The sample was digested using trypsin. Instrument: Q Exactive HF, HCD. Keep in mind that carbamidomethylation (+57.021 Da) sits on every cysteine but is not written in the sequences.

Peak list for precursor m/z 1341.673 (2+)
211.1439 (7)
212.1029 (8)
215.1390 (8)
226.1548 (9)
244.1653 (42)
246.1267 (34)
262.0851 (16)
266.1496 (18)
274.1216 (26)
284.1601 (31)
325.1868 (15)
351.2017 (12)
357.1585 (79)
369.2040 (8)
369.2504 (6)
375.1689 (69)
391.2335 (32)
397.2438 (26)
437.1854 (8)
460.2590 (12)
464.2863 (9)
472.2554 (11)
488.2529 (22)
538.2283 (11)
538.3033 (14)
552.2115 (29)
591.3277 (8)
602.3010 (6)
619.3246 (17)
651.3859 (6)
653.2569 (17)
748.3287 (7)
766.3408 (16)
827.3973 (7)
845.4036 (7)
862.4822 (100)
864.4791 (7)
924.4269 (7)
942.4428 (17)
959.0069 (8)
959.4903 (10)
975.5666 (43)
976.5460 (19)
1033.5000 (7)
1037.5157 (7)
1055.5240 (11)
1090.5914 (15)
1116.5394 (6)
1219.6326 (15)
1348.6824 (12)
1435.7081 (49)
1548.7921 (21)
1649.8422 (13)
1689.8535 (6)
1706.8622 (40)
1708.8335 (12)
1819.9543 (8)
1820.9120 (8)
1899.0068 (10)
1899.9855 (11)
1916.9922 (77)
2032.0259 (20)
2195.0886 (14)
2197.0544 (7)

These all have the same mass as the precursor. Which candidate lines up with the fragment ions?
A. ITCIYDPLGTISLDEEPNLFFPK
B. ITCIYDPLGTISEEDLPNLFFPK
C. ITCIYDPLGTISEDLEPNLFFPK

B = ITCIYDPLGTISEEDLPNLFFPK.

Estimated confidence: very high, 99%
Assignments: y2 at 244.1653 | y3 at 391.2335 | y4 at 538.3033 | y5 at 651.3859 | y7 at 862.4822 | y8 at 975.5666 | y9 at 1090.5914 | y10 at 1219.6326 | y11 at 1348.6824 | y12 at 1435.7081 | y13 at 1548.7921 | y14 at 1649.8422 | y15 at 1706.8622 | y16 at 1819.9543 | y17 at 1916.9922 | y17(2+) at 959.0069 | y18 at 2032.0259 | y19 at 2195.0886 | b2 at 215.1390 | b3 at 375.1689 | b4 at 488.2529 | b6 at 766.3408 | b9 at 1033.5000 | y2-H2O at 226.1548 | y17-NH3 at 1899.9855 | b3-H2O at 357.1585 | b6-H2O at 748.3287 | b10-H2O at 1116.5394 | a4 at 460.2590 | internal PL at 211.1439 | internal PN at 212.1029 | internal CI-CO at 246.1267 | internal TC at 262.0851 | internal CI at 274.1216 | internal LPN at 325.1868 | internal CIY at 437.1854 | internal PNLF at 472.2554 | internal TCIY at 538.2283 | internal CIYD at 552.2115 | internal PNLFF at 619.3246